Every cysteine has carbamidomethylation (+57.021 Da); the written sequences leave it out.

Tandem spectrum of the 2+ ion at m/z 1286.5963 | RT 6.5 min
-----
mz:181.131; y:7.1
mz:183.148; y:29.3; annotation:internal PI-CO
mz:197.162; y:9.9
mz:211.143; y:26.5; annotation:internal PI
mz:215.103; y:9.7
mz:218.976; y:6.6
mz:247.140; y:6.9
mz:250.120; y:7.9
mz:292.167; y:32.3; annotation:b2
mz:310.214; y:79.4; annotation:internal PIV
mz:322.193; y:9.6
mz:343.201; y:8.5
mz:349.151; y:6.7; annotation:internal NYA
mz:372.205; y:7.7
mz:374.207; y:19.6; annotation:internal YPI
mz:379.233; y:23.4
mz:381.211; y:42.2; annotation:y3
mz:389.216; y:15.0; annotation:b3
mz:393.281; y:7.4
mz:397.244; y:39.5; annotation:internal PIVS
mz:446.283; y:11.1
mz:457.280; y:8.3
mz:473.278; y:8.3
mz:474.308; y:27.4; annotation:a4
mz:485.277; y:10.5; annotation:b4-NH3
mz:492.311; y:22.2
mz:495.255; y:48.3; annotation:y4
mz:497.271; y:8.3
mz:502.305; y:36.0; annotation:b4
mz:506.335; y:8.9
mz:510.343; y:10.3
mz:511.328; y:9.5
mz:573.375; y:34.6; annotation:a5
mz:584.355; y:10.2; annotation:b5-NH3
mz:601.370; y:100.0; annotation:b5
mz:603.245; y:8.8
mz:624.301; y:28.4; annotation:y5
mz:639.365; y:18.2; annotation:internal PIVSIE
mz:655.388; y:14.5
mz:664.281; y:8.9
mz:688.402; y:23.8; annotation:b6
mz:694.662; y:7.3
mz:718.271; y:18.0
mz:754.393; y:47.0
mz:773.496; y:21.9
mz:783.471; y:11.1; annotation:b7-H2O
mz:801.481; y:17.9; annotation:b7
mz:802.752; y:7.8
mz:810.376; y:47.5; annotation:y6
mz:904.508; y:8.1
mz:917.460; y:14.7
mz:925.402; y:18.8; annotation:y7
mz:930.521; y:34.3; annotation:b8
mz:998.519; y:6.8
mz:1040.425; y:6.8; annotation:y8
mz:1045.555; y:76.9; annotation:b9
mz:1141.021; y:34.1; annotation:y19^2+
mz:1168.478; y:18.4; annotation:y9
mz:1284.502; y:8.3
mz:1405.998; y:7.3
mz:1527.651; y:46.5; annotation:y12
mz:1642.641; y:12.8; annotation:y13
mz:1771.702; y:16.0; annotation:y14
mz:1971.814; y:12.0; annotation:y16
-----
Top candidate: KYPIVSIEDPFDQDDWENYAK
Estimated probability: 99%
Competing matches: none found
Intensity explained: 73%
Cleavages seen: 15 of 20
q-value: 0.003
Protein: Enolase (ENO, Q8IJN7)
Neutral mass: 2571.178 Da
Order not shown by the fragments: K1-Y2, P10-D12, Y19-K21

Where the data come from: Sample organism: Plasmodium falciparum 3D7. Conditions of this sample: strain: 3D7. Protease: trypsin. Data were collected on impact II.